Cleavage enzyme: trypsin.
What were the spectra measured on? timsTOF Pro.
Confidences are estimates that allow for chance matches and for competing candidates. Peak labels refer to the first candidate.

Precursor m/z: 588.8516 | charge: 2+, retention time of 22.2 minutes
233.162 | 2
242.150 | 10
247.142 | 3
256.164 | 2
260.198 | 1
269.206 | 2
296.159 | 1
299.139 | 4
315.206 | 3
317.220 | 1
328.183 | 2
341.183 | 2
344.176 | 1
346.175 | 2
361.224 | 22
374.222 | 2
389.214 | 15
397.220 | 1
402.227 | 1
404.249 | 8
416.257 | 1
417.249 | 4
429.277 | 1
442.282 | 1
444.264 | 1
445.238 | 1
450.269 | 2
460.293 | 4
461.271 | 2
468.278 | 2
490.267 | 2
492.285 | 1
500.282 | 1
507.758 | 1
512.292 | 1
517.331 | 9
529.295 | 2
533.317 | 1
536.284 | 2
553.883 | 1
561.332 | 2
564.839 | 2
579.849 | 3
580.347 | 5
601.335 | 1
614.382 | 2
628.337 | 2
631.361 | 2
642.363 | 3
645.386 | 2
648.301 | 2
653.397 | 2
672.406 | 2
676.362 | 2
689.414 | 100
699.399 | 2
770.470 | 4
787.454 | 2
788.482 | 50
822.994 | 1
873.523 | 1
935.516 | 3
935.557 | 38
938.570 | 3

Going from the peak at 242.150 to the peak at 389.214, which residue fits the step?
Here the gap is 147.064, a match for phenylalanine (F) with its residue mass of 147.068.

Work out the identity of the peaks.
242.150 is b3 | 247.142 is FV internal | 260.198 is y2 | 317.220 is y3 | 361.224 is a4 | 389.214 is b4 | 404.249 is y4 | 417.249 is GIFV internal | 461.271 is IFVT internal | 468.278 is y9++ | 517.331 is y5 | 579.849 is precursor-H2O++ | 580.347 is precursor-NH3++ | 642.363 is b7-H2O | 672.406 is y7-NH3 | 689.414 is y7 | 770.470 is y8-H2O | 788.482 is y8 | 935.557 is y9

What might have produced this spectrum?
AGIFVTALSGIK
Confidence in the match: 99%
Alternative assignments: nothing close

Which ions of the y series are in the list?
y2, y3, y4, y5, y7, y8 and y9.